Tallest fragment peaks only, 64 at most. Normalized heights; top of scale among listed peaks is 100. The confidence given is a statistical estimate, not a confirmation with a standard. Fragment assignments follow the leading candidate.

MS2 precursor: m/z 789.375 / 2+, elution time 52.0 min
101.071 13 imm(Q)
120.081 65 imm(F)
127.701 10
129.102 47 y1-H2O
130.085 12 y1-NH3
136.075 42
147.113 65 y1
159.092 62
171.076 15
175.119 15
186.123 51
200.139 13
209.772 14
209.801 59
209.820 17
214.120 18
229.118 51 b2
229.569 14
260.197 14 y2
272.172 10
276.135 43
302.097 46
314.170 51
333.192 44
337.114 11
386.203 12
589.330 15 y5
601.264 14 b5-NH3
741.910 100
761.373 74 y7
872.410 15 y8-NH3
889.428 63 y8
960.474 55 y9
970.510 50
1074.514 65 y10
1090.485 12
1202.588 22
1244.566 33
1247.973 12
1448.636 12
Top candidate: IDFQNAQGDQSNLK [fairly confident]
Modified residues: none; Intensity explained: 42%; Cleavages seen: 8 of 13; Order taken from the database: I1-D2, F3-Q4, G8-D9, Q10-N12

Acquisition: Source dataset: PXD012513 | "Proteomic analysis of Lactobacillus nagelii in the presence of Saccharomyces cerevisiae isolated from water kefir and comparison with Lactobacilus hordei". Label-free proteomics of water kefir lactic acid bacteria (Lactobacillus nagelii and Lactobacillus hordei) grown alone or in co-culture with Saccharomyces cerevisiae, to predict metabolic exchange between bacteria and yeast. Cultures were grown in water kefir medium for 10 h in triplicate; this dataset holds a single-culture L. hordei run. The sample: organism: Liquorilactobacillus hordei; strain: TMW 1.1822; material: whole culture cells; treatment: none (single culture); time: 10 hour; medium: water kefir medium. The proteins underwent trypsin digestion. Recorded with HCD fragmentation (instrument: Q Exactive HF).